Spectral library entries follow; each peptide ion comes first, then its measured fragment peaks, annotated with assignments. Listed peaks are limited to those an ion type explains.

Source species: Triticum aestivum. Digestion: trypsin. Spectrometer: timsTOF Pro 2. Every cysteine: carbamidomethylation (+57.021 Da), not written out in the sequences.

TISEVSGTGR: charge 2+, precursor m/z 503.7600
215.140 Th, 6 "b_2"
333.182 Th, 13 "y_3"
477.240 Th, 17 "y_5"
576.305 Th, 11 "y_6"
705.347 Th, 17 "y_7"
792.376 Th, 100 "y_8"
Assignment confidence: 0.99